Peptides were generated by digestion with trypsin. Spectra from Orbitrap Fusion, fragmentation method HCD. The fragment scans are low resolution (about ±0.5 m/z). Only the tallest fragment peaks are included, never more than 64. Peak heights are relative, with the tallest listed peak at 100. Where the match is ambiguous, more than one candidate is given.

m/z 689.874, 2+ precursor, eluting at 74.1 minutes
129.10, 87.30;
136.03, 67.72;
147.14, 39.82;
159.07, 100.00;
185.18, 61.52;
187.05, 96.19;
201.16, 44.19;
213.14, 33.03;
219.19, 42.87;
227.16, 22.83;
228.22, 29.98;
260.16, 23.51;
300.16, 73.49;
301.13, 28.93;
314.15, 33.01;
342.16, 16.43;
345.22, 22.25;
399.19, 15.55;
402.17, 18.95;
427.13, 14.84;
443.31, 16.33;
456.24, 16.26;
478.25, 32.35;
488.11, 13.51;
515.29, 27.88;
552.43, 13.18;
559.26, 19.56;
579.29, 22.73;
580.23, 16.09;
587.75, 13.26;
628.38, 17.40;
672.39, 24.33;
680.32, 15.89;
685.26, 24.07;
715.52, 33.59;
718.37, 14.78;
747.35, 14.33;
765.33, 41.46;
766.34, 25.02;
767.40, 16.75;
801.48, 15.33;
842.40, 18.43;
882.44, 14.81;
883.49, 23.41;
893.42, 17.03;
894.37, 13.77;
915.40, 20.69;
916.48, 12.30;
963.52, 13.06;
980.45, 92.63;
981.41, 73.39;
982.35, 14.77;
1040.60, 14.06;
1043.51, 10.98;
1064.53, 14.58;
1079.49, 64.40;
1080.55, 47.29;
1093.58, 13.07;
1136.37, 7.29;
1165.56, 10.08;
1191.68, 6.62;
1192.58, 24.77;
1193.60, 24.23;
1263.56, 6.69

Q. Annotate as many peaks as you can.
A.
187.05 b2
980.45 y8
129.10 y1-18
300.16 b3
981.41 y8 isotope
1079.49 y9
1080.55 y9 isotope
765.33 y6
147.14 y1
478.25 y4
766.34 y6 isotope
1192.58 y10
260.16 y2
883.49 b8-18
579.29 y5
893.42 y7
399.19 b4
747.35 y6-18

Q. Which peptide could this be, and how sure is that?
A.
  SVIVSQWTSMLK (prob. 0.99)

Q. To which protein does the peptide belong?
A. Transcription termination factor 2 (ttf2.S, A0A8J0UIA0), residues 1037 to 1048; number of other genes with the same peptide: 1.

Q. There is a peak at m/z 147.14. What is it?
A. Ion: y1. m/z: 147.14. Corresponds to the last residue (K), charge 1+.

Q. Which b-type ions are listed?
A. b2, b3 and b4.